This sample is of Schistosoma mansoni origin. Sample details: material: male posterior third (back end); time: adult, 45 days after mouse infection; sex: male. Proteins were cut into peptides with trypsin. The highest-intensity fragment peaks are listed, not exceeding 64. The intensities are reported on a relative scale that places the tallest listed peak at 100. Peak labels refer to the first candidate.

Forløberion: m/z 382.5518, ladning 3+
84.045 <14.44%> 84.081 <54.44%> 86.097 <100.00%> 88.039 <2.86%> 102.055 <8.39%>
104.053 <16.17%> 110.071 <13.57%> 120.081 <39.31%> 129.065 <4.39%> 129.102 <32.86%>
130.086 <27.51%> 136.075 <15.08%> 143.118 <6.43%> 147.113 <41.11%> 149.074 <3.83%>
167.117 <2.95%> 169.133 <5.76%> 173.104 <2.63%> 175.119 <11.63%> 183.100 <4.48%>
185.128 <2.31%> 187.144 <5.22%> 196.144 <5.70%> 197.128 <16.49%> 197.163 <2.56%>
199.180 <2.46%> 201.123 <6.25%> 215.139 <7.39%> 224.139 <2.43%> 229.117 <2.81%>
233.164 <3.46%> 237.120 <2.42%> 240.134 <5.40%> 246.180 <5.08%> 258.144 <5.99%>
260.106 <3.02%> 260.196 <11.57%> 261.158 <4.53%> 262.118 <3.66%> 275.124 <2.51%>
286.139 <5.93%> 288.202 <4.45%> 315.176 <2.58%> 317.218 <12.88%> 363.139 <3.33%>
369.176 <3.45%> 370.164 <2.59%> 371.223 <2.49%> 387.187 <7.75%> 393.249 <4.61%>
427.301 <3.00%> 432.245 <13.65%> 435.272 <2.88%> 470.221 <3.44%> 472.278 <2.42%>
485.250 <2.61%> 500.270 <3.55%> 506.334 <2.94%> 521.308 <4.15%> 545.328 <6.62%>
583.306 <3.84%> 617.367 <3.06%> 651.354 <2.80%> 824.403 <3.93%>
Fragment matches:
147.113 y1
260.196 y2
317.218 y3
432.245 y4
545.328 y5
258.144 b2
387.187 b3
500.270 b4
129.102 y1-18
130.086 y1-17
315.176 y6-17^2+
240.134 b2-18
369.176 b3-18
370.164 b3-17
583.306 b5-18
472.278 a4
187.144 internal LT-28
197.128 internal LT-18
201.123 internal LD-28
215.139 internal LT
229.117 internal LD
286.139 internal LDG
84.045 imm(E-18)
84.081 imm(K-17)
86.097 imm(L/I)
88.039 imm(D)
102.055 imm(E)
ID: KEELTLDGIK
Confidence: firm
Could also be: -
PTMs: none
Calculated monoisotopic mass: 1144.6340 Da
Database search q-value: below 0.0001
Source protein: RNA helicase (G4LXB6)
Organism: Schistosoma mansoni
Observed mass: 1144.634 Da
Order taken from the database: K1-E2